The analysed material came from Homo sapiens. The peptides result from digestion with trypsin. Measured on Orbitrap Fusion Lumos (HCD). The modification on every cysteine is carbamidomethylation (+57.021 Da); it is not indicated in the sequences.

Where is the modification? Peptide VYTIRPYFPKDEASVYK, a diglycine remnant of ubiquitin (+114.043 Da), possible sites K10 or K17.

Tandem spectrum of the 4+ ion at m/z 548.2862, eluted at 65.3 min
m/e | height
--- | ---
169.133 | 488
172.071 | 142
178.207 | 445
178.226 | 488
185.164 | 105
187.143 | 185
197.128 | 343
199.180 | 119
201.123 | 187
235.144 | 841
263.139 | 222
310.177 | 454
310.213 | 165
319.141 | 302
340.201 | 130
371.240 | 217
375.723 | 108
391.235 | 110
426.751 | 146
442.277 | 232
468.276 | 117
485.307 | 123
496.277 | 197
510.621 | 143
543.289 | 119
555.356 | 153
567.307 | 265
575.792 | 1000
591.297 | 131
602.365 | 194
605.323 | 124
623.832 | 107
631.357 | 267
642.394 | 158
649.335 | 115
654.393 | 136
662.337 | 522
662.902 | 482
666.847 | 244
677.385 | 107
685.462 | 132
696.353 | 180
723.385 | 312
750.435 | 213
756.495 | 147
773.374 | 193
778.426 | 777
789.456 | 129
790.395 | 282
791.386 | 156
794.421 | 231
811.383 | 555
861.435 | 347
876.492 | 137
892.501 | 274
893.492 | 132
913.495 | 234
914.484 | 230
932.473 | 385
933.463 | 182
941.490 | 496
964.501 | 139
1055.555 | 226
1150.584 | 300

The site is K10, and the peptide is written VYTIRPYFPK[GG]DEASVYK. Agreement with y(2) at 310.177, y(5) at 567.307 and y(7) at 811.383 is found for K10 but not for K17.

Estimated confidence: 0.99
Annotated peaks: y(2) +YK 310.177; y(4) +SV 496.277; y(5) +A 567.307; y(6) +E 696.353; y(7) +D 811.383; y(9) +PK[GG] 1150.584; y(9)(2+) 575.792; y(15)(2+) 964.501; b(2) +VY 263.139; b(7) 893.492; y(3)-18 391.235; b(15)-17(2+) 932.473; a(2) 235.144; internal TIR 371.240